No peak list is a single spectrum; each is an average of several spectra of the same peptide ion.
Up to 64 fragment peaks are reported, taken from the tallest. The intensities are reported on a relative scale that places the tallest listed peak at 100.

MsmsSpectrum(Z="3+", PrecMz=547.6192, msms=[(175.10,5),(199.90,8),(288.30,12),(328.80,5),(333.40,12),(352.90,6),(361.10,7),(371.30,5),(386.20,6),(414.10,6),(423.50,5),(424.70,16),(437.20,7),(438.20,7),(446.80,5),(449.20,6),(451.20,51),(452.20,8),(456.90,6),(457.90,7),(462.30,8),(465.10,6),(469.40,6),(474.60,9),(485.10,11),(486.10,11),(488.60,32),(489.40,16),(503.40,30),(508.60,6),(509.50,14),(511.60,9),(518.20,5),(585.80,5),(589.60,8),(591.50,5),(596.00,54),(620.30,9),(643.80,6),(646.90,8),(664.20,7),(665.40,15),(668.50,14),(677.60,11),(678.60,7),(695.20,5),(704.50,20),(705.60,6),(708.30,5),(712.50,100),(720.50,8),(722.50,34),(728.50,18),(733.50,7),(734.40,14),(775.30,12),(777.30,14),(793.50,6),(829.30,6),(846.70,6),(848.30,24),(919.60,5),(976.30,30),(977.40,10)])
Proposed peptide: AQWYDLAAGLTYIR
P(correct): 0.99
Elemental formula: C77H113N19O21
Taxon: Schizosaccharomyces pombe
Order not fixed by the main ion series: A1-Q2, Y4-D5, L10-T11
Annotated peaks:
712.50  y12-H2O^2
596.00  b11^2
451.20  y3
722.50  y6
488.60  b9^2
976.30  b9
848.30  b7
424.70  b7^2
665.40  y5
777.30  b6
668.50  b12-H2O^2
288.30  y2
333.40  y5^2
677.60  b12^2
199.90  b2
452.20  y3 iso1
664.20  b5
386.20  b3
793.50  y7
175.10  y1

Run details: The analysed material came from Schizosaccharomyces pombe. Method used for fragmentation: CID. Low-resolution MS/MS; allow 0.5 m/z on fragment masses.